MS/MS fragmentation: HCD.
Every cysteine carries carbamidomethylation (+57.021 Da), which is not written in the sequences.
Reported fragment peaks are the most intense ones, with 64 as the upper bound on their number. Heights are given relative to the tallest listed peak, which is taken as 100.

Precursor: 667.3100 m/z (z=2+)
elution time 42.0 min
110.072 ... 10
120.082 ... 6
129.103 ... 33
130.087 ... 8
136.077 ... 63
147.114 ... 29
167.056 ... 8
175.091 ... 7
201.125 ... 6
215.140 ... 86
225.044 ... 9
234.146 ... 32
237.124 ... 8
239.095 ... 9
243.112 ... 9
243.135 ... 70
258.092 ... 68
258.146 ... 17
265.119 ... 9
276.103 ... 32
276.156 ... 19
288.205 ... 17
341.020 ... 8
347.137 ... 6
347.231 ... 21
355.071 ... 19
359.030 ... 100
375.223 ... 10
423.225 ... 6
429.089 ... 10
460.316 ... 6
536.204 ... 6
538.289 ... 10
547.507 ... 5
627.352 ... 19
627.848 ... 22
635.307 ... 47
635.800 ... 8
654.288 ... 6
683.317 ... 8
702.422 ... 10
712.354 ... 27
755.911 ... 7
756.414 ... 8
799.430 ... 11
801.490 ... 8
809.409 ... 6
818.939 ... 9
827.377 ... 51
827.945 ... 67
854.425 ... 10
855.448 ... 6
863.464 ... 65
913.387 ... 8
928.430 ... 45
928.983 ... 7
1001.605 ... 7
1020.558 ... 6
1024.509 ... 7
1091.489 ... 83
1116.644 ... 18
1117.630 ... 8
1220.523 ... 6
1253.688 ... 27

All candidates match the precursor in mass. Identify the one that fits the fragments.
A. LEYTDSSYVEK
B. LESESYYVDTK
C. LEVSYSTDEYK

A, LEYTDSSYVEK.

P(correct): 90%
What each peak is:
  129.103 y1-18
  130.087 y1-17
  136.077 immonium Y
  147.114 y1
  215.140 a2
  243.135 b2
  258.146 y2-18
  276.156 y2
  375.223 y3
  538.289 y4
  712.354 y6
  827.377 y7
  928.430 y8
  1091.489 y9
  1220.523 y10